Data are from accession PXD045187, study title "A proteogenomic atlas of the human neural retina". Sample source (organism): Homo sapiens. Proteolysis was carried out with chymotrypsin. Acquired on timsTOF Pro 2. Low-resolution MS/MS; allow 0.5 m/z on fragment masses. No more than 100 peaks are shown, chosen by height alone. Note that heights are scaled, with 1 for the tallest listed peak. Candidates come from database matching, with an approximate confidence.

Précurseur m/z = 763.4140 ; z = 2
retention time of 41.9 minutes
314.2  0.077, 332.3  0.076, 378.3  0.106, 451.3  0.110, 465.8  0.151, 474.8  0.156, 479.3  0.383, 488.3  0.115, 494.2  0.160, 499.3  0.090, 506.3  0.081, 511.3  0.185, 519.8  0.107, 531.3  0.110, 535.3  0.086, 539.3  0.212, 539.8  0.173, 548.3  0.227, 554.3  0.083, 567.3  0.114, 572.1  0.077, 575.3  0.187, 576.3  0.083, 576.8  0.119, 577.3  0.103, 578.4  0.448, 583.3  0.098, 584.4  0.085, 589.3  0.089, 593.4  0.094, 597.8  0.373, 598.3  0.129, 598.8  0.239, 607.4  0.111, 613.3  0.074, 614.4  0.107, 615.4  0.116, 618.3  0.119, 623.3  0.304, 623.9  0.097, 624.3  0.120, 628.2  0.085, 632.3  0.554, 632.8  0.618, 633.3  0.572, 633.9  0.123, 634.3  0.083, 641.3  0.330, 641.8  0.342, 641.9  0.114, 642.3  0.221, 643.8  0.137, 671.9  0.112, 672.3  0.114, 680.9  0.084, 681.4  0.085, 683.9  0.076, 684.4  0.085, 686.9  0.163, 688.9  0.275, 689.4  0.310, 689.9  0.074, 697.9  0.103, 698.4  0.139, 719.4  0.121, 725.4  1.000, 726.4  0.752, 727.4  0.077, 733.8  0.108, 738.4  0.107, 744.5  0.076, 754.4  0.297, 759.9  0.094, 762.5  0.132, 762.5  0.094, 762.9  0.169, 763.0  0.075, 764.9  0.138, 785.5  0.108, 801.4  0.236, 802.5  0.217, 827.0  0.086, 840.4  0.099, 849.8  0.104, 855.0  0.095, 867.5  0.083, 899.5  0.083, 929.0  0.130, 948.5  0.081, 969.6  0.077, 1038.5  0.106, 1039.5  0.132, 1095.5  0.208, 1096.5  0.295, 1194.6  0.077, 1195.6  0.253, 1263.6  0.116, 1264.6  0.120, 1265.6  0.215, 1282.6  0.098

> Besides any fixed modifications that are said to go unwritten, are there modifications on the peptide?
The answer is no.

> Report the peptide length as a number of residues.
14 residues long.

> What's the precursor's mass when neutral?
With 1.00728 as the proton mass, (m/z − 1.00728) × 2 = 1524.813 Da.

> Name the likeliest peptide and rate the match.
#1 ILDHVFPDTGVSLL - 99%

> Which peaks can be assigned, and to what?
332.3: y3
488.3: y5
589.3: y6
801.4: y8
948.5: y9
479.3: b4
578.4: b5
725.4: b6
1038.5: b9
1095.5: b10
1194.6: b11
597.8: b11++
1263.6: b12-H2O
451.3: a4
641.3: b12++ or y12-H2O++
754.4: prec-H2O++

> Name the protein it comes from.
Dihydropyrimidinase-related protein 4 (DPYSL4, O14531), residues 104 to 117.

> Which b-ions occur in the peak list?
b4, b5, b6, b9, b10 and b11.

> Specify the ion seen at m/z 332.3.
At m/z 332.3: y3, corresponding to the last 3 residues (SLL), charge 1+.